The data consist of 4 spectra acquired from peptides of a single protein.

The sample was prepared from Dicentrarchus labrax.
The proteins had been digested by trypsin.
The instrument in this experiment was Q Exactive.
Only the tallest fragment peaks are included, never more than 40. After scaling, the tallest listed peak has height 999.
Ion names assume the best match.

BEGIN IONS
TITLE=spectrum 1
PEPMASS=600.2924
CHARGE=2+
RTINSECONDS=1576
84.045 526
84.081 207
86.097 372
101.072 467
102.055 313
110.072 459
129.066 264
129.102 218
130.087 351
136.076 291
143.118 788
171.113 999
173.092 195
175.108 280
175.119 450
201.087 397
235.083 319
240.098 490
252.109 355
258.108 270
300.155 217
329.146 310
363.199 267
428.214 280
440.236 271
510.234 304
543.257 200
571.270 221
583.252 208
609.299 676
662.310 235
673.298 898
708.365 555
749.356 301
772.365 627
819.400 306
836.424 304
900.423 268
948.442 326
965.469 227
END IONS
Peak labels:
imm(E-H2O) 84.045
imm(Q) 101.072
imm(E) 102.055
imm(Y) 136.076
a_2 143.118
b_2 171.113
y_1 175.119
b_3 300.155
int(AEQ) 329.146
y_3 363.199
b_4 428.214
y_4 510.234
y_5-CH4SO 609.299
y_5 673.298
y_6-CH4SO 708.365
y_6 772.365
y_7-CH4SO 836.424
y_7 900.423
y_8-CH4SO 965.469
Top hit: VAEQVYM[Oxidation]STR, 99%

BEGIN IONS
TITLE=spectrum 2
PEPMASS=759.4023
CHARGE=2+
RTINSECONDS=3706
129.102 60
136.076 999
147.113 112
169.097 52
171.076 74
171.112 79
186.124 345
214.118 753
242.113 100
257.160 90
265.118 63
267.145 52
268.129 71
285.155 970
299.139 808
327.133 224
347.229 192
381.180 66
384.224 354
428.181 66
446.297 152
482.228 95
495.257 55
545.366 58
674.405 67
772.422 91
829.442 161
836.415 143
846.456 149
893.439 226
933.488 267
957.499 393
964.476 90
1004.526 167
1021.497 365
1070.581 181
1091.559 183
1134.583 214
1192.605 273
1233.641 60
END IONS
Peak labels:
y_1-H2O 129.102
y_1 147.113
int(VA) 171.112
a_2 186.124
b_2 214.118
int(GPS) 242.113
a_3 257.160
b_3-H2O 267.145
b_3-NH3 268.129
b_3 285.155
y_3 381.180
b_4 384.224
y_4 482.228
y_8-CH4SO 772.422
y_9-CH4SO 829.442
y_8 836.415
y_9 893.439
y_11-CH4SO 957.499
y_10 964.476
y_11 1021.497
y_12-CH4SO 1070.581
y_12 1134.583
y_13 1233.641
Top hit: NVAVIGAGPSGLTSM[Oxidation]K, 99%

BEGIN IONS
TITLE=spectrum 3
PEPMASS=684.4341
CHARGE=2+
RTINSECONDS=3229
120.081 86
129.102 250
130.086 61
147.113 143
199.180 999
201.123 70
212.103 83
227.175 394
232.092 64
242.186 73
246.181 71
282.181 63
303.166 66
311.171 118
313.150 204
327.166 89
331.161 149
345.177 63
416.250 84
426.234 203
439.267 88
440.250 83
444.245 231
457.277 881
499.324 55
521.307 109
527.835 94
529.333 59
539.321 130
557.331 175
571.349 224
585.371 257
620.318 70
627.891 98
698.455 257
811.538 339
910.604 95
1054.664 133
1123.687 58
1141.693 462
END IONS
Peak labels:
y_1-H2O 129.102
y_1-NH3 130.086
y_1 147.113
a_2 199.180
int(LS) 201.123
int(PN) 212.103
b_2 227.175
int(SGS) 232.092
int(LK) 242.186
y_2 246.181
int(PNV) 311.171
int(SGSV) 331.161
int(LSGS) 345.177
y_4-H2O 439.267
b_5-H2O 440.250
y_4 457.277
y_9(2+) 499.324
y_10(2+) 527.835
a_6 529.333
b_6-H2O 539.321
b_6 557.331
y_11(2+) 571.349
y_5 585.371
y_12(2+) 627.891
y_6 698.455
y_7 811.538
y_8 910.604
y_10 1054.664
y_11-H2O 1123.687
y_11 1141.693
Top hit: ILSGSVILKPNVK, 99%

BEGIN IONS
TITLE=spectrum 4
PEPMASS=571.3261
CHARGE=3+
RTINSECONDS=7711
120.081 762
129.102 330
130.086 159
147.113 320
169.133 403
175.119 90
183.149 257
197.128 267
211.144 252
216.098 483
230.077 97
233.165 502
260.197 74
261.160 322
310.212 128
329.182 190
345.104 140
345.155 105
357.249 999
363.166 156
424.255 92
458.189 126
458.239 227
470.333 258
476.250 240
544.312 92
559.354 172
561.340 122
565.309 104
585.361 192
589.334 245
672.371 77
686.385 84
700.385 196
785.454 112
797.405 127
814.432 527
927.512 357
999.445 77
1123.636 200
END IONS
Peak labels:
imm(F) 120.081
y_1-H2O 129.102
y_1-NH3 130.086
y_1 147.113
int(PV-CO) 169.133
int(IP-CO) 183.149
int(PV) 197.128
int(IP) 211.144
int(SQ) 216.098
int(ND) 230.077
a_2 233.165
y_2 260.197
b_2 261.160
int(IPV) 310.212
int(SQI) 329.182
int(NDD) 345.104
int(FSQ-H2O) 345.155
y_3 357.249
int(FSQ) 363.166
int(PVIN) 424.255
int(INDD) 458.189
b_4-H2O 458.239
y_4 470.333
b_4 476.250
a_5 561.340
y_5 585.361
b_5 589.334
b_6 686.385
y_6 700.385
b_7 785.454
y_7-NH3 797.405
y_7 814.432
y_8 927.512
y_10 1123.636
Top hit: LFSQIPVINDDLPLK, 99%

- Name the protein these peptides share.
  Flavin-containing monooxygenase (LOC127350568, A0A8C4DID8).

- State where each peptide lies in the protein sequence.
  NVAVIGAGPSGLTSMK (4-19), VAEQVYMSTR (207-216), LFSQIPVINDDLPLK (278-292), ILSGSVILKPNVK (293-305).

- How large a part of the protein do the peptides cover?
  54 of 553 residues covered (10%).